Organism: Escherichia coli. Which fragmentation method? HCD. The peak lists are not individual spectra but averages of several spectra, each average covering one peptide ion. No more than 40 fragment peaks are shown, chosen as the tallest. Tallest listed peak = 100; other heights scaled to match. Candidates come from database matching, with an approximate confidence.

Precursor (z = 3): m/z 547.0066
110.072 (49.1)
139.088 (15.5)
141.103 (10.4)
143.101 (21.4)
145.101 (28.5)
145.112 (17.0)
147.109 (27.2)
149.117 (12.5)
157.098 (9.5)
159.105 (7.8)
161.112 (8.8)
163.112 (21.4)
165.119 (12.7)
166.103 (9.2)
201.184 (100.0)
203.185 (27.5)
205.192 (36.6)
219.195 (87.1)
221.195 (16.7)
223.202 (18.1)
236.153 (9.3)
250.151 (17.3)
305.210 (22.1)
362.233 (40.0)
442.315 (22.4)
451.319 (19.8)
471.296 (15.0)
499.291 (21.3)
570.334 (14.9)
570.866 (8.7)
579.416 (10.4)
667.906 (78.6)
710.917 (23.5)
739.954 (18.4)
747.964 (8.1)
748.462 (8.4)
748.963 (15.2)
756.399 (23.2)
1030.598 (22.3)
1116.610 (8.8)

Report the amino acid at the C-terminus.
Lysine, written K.

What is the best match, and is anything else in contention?
(+304.21)-GHAADK(+304.21)K(+304.21)
Conf.: very high

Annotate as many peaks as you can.
imm H (110.072), b(1) (362.233), b(5) (756.399), y(2) 2+ (442.315), whole tag (305.210), b(2) (499.291), y(1) (451.319), b(2) 2+ (250.151), a(2) (471.296), b(3) (570.334), y(5) 2+ (570.866)

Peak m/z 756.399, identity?
m/z 756.399 = b(5); the first 5 residues (GHAAD), charge 1+.

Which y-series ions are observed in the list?
y1, y2 and y5.

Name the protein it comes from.
Small ribosomal subunit protein uS19 (rpsS, P0A7U3), residues 82 to 88.

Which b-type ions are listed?
b1, b2, b3 and b5.